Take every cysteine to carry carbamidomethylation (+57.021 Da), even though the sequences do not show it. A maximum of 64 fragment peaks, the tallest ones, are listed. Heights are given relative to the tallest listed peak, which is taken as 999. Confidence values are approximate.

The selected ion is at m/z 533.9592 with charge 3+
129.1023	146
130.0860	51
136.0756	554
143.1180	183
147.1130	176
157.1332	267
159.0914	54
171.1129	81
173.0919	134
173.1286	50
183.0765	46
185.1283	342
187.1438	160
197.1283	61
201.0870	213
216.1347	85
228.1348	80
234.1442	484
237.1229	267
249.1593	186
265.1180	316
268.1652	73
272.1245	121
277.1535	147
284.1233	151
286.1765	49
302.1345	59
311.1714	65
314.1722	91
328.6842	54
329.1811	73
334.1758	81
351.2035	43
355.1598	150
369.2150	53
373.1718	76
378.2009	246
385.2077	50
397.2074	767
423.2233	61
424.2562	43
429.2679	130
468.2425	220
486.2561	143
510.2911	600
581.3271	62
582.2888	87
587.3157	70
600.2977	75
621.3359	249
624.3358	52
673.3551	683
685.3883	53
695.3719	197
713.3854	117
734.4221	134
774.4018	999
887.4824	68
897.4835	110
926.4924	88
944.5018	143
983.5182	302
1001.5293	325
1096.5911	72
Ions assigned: [(147.1130, "y1"), (234.1442, "y2"), (397.2074, "y3"), (510.2911, "y4"), (673.3551, "y5"), (774.4018, "y6"), (887.4824, "y7"), (944.5018, "y8"), (1001.5293, "y9"), (185.1283, "b2"), (314.1722, "b3"), (385.2077, "b4"), (486.2561, "b5"), (713.3854, "b8"), (129.1023, "y1-H2O"), (130.0860, "y1-NH3"), (216.1347, "y2-H2O"), (926.4924, "y8-H2O"), (983.5182, "y9-H2O"), (468.2425, "b5-H2O"), (581.3271, "b6-H2O"), (695.3719, "b8-H2O"), (157.1332, "a2"), (286.1765, "a3"), (685.3883, "a8"), (143.1180, "int LG-CO"), (171.1129, "int LG"), (173.0919, "int AT"), (183.0765, "int AE-H2O"), (201.0870, "int AE"), (228.1348, "int LGG"), (237.1229, "int TY-CO"), (249.1593, "int YL-CO"), (265.1180, "int TY"), (272.1245, "int AEA"), (277.1535, "int YL"), (284.1233, "int EAT-H2O"), (302.1345, "int EAT"), (329.1811, "int TLGG"), (373.1718, "int AEAT"), (378.2009, "int LTY"), (136.0756, "imm. Y")]
Putative peptide: IAEATLGGLTYLYSK
ID confidence: near certain, 99%
Elemental formula: C74H118N16O23 | Calculated mass: 1598.8556 Da | Error: +0.1 ppm | Share of listed intensity explained: 83% | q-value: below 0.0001 | Precursor neutral mass: 1598.856 Da | Residues the ladder does not order: I1-A2

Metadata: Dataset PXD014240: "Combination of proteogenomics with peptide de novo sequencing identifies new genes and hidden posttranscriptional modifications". Organism(s): Sordaria macrospora. Recorded for this sample: strain: R19027 (wild type); genotype: wild type; genome: PRJNA391581; material: mycelium; time: 7 days; medium: BMM liquid medium; method: trypsin digestion, pH 8. Peptides were generated by digestion with trypsin.